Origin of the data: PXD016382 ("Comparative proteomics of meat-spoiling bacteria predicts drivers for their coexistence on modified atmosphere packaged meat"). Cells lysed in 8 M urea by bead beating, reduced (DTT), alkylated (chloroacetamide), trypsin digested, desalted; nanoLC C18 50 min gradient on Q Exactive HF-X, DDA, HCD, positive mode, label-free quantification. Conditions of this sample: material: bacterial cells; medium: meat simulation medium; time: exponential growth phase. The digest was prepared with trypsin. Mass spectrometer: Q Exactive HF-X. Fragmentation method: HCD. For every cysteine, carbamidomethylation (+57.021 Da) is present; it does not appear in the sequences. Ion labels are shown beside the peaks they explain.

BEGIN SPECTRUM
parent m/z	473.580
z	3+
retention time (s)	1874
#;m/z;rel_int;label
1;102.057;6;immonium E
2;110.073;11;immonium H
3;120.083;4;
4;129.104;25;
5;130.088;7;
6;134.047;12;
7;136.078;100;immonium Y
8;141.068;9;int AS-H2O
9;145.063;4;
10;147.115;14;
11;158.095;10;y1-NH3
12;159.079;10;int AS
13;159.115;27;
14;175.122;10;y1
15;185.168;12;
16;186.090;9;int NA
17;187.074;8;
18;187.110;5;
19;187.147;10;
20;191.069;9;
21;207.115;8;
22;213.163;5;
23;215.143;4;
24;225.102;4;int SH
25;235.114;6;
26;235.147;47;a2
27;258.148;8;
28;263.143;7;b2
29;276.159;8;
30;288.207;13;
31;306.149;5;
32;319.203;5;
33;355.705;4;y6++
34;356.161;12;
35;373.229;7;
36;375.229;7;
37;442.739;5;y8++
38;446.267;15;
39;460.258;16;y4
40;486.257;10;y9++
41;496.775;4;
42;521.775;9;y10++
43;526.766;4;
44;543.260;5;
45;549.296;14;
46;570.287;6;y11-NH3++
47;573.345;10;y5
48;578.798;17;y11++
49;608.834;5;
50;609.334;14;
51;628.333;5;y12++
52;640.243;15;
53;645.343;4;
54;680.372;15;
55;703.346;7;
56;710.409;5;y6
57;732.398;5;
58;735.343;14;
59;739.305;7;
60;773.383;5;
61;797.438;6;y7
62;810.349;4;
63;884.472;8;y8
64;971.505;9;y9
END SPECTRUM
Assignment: YVNASSSHLGVER 0.99
Share of listed intensity explained: 48% | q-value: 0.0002 | From protein: Gfo/Idh/MocA family oxidoreductase (RAK27_01605, A0AAW9JUM3) | Taxon: Carnobacterium maltaromaticum | Observed mass: 1417.718 Da | Order not fixed by the main ion series: G10-E12